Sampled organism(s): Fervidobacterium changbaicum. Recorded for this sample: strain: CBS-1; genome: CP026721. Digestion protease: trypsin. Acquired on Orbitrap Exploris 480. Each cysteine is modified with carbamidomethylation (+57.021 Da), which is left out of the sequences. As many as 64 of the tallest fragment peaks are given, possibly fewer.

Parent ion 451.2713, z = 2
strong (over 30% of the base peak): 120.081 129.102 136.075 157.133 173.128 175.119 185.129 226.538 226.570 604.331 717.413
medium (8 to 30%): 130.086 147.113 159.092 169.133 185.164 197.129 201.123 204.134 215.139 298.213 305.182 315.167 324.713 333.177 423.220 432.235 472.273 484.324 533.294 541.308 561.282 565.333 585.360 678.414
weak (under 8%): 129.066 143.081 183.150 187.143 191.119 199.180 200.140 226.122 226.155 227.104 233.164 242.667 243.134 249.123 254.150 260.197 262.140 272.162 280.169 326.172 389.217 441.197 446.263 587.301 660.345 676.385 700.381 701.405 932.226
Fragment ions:
- y1, 147.113
- y2, 204.134
- y3, 333.177
- y4, 446.263
- y5, 533.294
- y6, 604.331
- y7, 717.413
- b2, 185.129
- b3, 298.213
- y1-H2O, 129.102
- y1-NH3, 130.086
- y3-H2O, 315.167
- y6-NH3, 587.301
- y7-NH3, 700.381
- a2, 157.133
- int LAS-H2O, 254.150
- int LAS, 272.162
Potential peptides: {"ALLASIEGK": 0.99}
Chemical formula: C40H72N10O13; Monoisotopic mass: 900.5280 Da; Explained intensity: 44%; Cleavages seen: 7 of 8; Specificity: one end was not made by the enzyme; Order taken from the database: A1-L2